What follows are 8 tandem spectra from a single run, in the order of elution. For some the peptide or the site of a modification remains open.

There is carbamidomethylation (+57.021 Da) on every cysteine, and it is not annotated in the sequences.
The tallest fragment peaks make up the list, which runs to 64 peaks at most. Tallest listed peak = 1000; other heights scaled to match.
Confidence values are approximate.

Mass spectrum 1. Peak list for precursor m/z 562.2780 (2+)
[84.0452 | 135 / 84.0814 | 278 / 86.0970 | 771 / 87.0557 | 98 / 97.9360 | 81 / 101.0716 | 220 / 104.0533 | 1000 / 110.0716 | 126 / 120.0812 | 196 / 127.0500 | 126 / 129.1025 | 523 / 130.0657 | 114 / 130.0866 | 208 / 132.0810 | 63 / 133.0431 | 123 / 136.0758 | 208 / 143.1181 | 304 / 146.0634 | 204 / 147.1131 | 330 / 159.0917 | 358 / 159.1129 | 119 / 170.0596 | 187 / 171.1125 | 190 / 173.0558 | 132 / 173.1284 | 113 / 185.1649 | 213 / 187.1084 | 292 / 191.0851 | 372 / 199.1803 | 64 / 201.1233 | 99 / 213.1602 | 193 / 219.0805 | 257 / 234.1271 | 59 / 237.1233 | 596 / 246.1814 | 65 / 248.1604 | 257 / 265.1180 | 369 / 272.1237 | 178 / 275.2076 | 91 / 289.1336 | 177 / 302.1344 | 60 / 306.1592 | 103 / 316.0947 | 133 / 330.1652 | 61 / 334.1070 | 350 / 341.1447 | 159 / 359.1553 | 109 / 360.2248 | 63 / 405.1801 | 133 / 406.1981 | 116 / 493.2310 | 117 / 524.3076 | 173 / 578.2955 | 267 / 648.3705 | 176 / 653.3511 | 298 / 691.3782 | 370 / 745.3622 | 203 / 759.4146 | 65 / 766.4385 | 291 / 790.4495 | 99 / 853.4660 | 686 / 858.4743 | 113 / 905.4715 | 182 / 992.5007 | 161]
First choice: MSDVLSMNVK [secure]
Modified residues: none | Cleavages seen: 8 of 9 | Precursor neutral mass: 1122.541 Da | Order not fixed by the main ion series: S6-M7
Fragment assignments:
mz,ion
147.11,y1 +K
246.18,y2 +V
360.22,y3 +N
578.30,y5 +SM
691.38,y6 +L
790.45,y7 +V
905.47,y8 +D
992.50,y9 +S
219.08,b2 +MS
334.11,b3 +D
129.10,y1-H2O
130.09,y1-NH3
316.09,b3-H2O
191.09,a2
302.13,SDV internal
84.08,immonium K-NH3
86.10,immonium L/I
87.06,immonium N
104.05,immonium M

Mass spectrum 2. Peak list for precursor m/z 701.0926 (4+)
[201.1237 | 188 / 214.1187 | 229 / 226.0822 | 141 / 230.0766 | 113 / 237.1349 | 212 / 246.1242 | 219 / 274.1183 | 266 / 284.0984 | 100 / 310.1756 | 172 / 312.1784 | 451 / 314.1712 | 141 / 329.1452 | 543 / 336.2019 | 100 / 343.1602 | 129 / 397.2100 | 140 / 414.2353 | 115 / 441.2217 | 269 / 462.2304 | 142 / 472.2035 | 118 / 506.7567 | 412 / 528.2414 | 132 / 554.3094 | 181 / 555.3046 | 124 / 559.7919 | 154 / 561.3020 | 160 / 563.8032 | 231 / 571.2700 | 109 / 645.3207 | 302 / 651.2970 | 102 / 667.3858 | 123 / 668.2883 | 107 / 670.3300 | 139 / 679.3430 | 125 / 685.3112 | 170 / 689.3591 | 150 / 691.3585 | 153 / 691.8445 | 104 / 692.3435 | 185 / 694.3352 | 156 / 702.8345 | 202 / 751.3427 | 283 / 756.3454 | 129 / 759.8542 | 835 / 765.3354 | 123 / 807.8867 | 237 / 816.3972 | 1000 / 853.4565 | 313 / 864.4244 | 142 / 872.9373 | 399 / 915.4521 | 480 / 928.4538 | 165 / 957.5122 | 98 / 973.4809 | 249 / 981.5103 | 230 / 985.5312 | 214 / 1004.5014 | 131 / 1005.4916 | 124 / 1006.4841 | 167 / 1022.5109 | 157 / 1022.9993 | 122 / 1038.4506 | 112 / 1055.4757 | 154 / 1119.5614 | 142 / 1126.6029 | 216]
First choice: VHVEFSDEKDSITLEGPPEQVESAR as its M+3 isotope [probable]
Modified residues: none | Cleavages seen: 8 of 24 | Precursor neutral mass: 2800.341 Da (M+3 peak) | Order not fixed by the main ion series: V1-H2, E4-K9, D10-G16, P18-E19, E22-R25
Fragment assignments:
mz,ion
462.23,y4
561.30,y5 +V
689.36,y6 +Q
915.45,y8 +PE
506.76,y9++ +P
864.42,y16++
237.13,b2 +VH
336.20,b3 +V
685.31,b12-NH3++

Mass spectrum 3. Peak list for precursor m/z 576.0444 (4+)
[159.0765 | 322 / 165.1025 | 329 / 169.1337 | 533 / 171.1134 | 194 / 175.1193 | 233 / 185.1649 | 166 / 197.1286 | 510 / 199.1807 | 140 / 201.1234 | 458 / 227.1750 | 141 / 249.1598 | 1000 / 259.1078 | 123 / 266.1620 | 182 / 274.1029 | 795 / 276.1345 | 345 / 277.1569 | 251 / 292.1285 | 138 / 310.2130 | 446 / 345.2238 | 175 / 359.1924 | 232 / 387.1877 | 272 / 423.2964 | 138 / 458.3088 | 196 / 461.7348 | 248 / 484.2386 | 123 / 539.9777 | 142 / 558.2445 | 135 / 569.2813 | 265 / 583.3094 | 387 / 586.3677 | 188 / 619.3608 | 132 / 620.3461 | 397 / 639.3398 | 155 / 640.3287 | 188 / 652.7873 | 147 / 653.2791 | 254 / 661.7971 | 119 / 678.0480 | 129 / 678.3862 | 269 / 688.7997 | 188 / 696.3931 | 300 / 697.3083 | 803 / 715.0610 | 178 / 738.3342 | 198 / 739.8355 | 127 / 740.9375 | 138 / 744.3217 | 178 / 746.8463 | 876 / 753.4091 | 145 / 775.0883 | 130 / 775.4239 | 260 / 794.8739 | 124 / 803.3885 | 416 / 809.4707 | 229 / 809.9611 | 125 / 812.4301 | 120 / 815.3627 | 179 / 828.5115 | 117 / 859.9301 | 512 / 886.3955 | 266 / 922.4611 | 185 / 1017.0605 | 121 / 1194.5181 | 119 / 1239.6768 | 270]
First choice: SADIPVLIVAQNGHAAWCNHK [secure]
Modified residues: only the fixed ones | Cleavages seen: 14 of 20 | Precursor neutral mass: 2300.148 Da | Order not fixed by the main ion series: S1-A2, N12-H14, C18-K21
Fragment assignments:
mz,ion
558.24,y4
744.32,y5 +W
815.36,y6 +A
886.40,y7 +A
1194.52,y10 +NGH
661.80,y11++ +Q
697.31,y12++ +A
746.85,y13++ +V
803.39,y14++ +I
859.93,y15++ +L
159.08,b2 +SA
274.10,b3 +D
387.19,b4 +I
484.24,b5 +P
583.31,b6 +V
696.39,b7 +L
809.47,b8 +I
266.16,y2-H2O
653.28,y11-NH3++
688.80,y12-NH3++
738.33,y13-NH3++
794.87,y14-NH3++
678.39,b7-H2O
359.19,a4
169.13,PV-CO internal
171.11,VA internal
197.13,PV internal
199.18,LI-CO internal
227.18,LI internal
310.21,IPV internal
423.30,IPVL internal

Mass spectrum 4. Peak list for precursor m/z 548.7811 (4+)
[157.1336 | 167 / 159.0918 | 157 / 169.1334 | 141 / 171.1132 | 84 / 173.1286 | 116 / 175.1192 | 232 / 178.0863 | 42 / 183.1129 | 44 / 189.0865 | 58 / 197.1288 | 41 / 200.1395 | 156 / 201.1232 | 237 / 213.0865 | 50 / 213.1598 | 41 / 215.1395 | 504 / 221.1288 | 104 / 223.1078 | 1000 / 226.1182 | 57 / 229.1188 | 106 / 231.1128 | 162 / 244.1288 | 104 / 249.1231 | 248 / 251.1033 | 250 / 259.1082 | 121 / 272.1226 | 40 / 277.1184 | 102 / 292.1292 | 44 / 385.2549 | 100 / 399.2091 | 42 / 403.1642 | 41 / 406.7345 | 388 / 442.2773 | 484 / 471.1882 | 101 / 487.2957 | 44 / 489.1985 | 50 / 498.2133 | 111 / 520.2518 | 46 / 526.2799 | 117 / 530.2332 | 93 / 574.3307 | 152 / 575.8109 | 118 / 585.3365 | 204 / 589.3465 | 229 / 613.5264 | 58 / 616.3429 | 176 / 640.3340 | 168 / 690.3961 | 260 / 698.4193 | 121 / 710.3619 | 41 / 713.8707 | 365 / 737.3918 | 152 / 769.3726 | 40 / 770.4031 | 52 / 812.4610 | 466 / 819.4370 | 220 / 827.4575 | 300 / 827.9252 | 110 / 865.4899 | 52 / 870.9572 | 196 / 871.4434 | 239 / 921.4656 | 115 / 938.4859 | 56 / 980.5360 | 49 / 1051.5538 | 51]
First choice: SYVTSNIFEVADKYSPSKR as its M+1 isotope [probable]; alternatively SYVTSN(deam)IFEVADKYSPSKR [outside chance]
Either deamidation, or the instrument picked a heavier isotope.
Modified residues: none | Cleavages seen: 13 of 18 | Precursor neutral mass: 2191.095 Da (M+1 peak) | Order not fixed by the main ion series: S1-Y2, S5-N6, A11-D12, P16-K18
Fragment assignments (first sequence):
mz,ion
175.12,y1 +R
487.30,y4 +PSK
574.33,y5 +S
737.39,y6 +Y
865.49,y7 +K
1051.55,y9 +AD
526.28,y9++
575.81,y10++ +V
640.33,y11++ +E
713.87,y12++ +F
770.40,y13++ +I
870.96,y15++ +SN
921.47,y16++ +T
251.10,b2 +SY
223.11,a2
272.12,SPS internal

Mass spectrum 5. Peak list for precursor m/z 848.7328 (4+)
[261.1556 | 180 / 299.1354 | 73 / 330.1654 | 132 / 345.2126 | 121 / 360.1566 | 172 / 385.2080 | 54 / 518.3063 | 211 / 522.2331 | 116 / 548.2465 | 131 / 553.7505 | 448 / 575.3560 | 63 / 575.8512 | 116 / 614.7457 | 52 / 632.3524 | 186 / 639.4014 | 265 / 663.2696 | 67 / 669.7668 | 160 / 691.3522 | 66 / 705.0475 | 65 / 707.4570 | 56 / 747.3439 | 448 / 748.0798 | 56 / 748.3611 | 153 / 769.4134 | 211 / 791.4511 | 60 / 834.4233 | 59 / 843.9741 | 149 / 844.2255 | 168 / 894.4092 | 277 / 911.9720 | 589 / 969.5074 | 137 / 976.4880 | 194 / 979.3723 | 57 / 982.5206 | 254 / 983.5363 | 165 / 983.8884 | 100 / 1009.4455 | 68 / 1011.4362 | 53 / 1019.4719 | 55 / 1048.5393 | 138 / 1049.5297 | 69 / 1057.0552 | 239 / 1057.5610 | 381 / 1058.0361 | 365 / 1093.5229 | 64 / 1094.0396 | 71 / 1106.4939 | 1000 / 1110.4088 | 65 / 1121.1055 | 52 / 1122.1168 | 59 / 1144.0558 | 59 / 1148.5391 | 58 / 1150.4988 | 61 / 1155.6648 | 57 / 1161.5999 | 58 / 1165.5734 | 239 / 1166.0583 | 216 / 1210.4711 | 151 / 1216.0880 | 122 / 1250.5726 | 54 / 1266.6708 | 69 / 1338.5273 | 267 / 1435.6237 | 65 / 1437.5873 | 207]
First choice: LDTLKTKLHVKPSISTFTLGQVNVHNPFVR as its M+2 isotope [probable]
Modified residues: none | Cleavages seen: 8 of 29 | Precursor neutral mass: 3390.902 Da (M+2 peak) | Order not fixed by the main ion series: L1-T3, L4-V10, P12-L19, G20-V22, N23-V24, P27-R30
Fragment assignments:
mz,ion
518.31,y4
632.35,y5 +N
769.41,y6 +H
385.21,y6++
982.52,y8 +NV
1266.67,y11 +GQV
1057.06,y19++
705.05,y19+++
1121.11,y20++ +K
330.17,b3 +LDT
575.36,b10++
639.40,b11++ +K
1048.54,y19-NH3++
843.97,p-NH3++++
844.23,p-NH3++++ iso1
1057.56,y19++ iso1

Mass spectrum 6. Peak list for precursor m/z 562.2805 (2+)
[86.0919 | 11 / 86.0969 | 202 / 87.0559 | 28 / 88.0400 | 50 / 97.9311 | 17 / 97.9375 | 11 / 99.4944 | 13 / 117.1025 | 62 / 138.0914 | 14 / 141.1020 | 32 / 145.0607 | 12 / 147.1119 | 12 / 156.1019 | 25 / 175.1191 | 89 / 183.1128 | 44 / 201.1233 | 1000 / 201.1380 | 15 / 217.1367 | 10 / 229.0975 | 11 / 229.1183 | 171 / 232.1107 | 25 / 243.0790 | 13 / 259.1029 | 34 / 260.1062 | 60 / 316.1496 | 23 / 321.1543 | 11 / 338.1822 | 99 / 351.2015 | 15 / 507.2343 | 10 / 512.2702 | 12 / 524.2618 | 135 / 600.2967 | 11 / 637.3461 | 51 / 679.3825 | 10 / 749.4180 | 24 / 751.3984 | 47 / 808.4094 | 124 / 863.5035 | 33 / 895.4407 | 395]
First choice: DLSGNLWYR [favoured]
Precursor neutral mass: 1122.546 Da
Fragment assignments:
mz,ion
175.12,y1 +R
338.18,y2 +Y
524.26,y3 +W
637.35,y4 +L
808.41,y6 +GN
895.44,y7 +S
229.12,b2 +DL
316.15,b3 +S
600.30,b6 +GNL
321.15,y2-NH3
507.23,y3-NH3
88.04,a1
201.12,a2
145.06,SG internal
259.10,SGN internal
86.10,immonium L/I
87.06,immonium N

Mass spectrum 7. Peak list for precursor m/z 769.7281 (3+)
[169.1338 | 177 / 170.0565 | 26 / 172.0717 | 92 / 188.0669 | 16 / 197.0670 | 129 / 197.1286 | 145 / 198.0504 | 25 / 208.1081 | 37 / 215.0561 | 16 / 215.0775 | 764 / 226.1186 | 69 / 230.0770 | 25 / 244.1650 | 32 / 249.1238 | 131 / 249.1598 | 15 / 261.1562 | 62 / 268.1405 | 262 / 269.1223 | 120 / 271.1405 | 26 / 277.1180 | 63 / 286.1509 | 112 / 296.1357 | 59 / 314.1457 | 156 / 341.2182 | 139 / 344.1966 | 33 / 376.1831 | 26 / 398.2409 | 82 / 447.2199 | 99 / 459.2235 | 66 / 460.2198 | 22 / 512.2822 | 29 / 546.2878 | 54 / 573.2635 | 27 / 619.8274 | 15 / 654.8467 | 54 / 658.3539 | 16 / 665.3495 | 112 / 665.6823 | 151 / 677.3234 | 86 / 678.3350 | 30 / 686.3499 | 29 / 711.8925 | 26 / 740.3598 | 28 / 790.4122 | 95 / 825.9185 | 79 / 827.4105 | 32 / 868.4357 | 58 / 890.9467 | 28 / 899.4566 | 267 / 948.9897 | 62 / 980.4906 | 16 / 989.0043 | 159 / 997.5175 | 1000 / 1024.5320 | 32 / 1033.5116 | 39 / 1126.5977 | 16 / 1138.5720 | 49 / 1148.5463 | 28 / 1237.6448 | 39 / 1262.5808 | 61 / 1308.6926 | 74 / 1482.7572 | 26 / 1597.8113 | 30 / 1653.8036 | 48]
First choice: (carb)-NGVPVFDNLAVNRPCVNGPPK [probable]
Modified residues: carbamylation on the N-terminus | Cleavages seen: 14 of 20 | Precursor neutral mass: 2306.162 Da | Order not fixed by the main ion series: N1-G2, D7-L9, P14-V16, P20-K21
Fragment assignments:
mz,ion
244.17,y2 +PK
341.22,y3 +P
398.24,y4 +G
512.28,y5 +N
868.44,y8 +PCV
1024.53,y9 +R
1138.57,y10 +N
1237.64,y11 +V
1308.69,y12 +A
654.85,y12++
825.92,y15++ +DNL
899.46,y16++ +F
948.99,y17++ +V
997.52,y18++ +P
665.35,y18+++
215.08,b2 +(carb)-NG
314.15,b3 +V
890.95,y16-NH3++
989.00,y18-NH3++
197.07,b2-H2O
198.05,b2-NH3
296.14,b3-H2O
286.15,a3
169.13,VP-CO internal
172.07,NG internal
197.13,VP internal
230.08,DN internal
269.12,NGP internal
271.14,VNG internal
344.20,PVF internal
459.22,PVFD internal
573.26,PVFDN internal
686.35,PVFDNL internal
665.68,y18+++ iso1

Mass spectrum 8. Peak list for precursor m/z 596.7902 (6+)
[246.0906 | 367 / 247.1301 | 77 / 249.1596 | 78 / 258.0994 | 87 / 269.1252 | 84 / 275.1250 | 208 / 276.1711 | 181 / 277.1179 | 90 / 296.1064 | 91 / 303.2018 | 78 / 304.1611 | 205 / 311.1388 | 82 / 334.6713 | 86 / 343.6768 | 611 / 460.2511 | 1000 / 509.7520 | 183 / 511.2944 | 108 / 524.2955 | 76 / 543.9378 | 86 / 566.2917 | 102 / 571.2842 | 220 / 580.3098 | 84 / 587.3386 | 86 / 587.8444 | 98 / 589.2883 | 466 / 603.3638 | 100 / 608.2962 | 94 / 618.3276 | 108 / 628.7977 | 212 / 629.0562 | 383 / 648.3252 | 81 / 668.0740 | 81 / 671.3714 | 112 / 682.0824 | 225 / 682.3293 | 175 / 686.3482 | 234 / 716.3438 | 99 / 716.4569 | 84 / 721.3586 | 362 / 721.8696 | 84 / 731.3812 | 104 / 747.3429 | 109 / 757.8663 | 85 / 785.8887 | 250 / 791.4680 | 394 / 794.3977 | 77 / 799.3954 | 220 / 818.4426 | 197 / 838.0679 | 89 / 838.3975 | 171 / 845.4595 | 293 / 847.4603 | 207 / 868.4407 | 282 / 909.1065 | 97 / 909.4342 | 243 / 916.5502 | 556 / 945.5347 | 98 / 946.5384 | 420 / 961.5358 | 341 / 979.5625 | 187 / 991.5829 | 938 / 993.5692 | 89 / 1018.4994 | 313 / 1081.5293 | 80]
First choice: HHIGYLFMPHGLGHFMGIDVHDVGGYPEGVER as its M+2 isotope [probable]
Modified residues: none | Cleavages seen: 10 of 31 | Precursor neutral mass: 3574.698 Da (M+2 peak) | Order not fixed by the main ion series: I3-Y5, L6-F7, M8-H14, F15-D22, V23-G25, G29-V30, E31-R32
Fragment assignments:
mz,ion
304.16,y2 +ER
460.25,y4 +GV
589.29,y5 +E
686.35,y6 +P
343.68,y6++
275.13,b2 +HH
608.30,b5 +IGY
868.44,b7 +LF
799.40,b14++
838.07,b22+++
909.11,b25+++ +VGG
571.28,y5-H2O
334.67,y6-H2O++
721.87,b13-H2O++
247.13,a2
838.40,b22+++ iso1
909.43,b25+++ iso1

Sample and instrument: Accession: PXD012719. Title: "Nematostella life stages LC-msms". Organism of origin: Nematostella vectensis. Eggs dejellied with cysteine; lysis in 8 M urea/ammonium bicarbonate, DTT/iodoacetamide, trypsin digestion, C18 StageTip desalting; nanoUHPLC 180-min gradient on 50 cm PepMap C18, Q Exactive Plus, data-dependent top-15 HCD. For digestion, trypsin was used. Ion dissociation was performed by HCD.